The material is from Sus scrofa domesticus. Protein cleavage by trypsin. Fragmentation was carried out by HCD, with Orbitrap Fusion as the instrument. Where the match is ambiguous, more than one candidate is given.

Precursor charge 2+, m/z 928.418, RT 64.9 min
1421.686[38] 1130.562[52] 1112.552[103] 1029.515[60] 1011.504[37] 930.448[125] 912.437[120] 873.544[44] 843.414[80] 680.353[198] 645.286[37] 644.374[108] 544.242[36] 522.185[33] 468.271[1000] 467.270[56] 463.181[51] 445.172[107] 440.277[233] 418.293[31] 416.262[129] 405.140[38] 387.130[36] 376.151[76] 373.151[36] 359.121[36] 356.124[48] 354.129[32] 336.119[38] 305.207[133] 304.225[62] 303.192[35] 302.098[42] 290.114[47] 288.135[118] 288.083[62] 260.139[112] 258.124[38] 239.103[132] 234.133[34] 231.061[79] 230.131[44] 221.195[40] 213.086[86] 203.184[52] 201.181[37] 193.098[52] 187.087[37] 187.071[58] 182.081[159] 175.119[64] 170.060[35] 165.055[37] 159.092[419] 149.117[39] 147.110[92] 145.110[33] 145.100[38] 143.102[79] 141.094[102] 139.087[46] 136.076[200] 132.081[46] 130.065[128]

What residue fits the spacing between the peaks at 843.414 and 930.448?
Gap of 87.034 observed, consistent with residue mass 87.032 for serine (S).

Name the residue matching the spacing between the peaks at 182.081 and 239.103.
Here the gap is 57.022, a match for glycine (G) with its residue mass of 57.021.

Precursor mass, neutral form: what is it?
1854.821 Da, which is the difference m/z − 1.00728 multiplied by 2.

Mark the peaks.
182.081,y1 +Y
239.103,y2 +G
354.129,y3 +D
468.271,b1 +(+304.21)-Y
680.353,b3 +PD
843.414,b4 +Y
930.448,b5 +S
1029.515,b6 +V
1130.562,b7 +T
336.119,y3-H2O
522.185,y5-H2O
912.437,b5-H2O
1011.504,b6-H2O
1112.552,b7-H2O
440.277,a1
187.071,int(AD)
213.086,int(PD)
231.061,int(DD)
258.124,int(WA)
260.139,int(TW-CO)
288.083,int(DDG)
288.135,int(TW)
302.098,int(ADD)
359.121,int(ADDG)
373.151,int(WAD)
376.151,int(PDY)
463.181,int(PDYS)
136.076,immonium Y
159.092,immonium W

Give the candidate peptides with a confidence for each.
{"(+304.21)-YPDYSVTWADDGY": "99%"}

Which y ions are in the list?
y1, y2 and y3.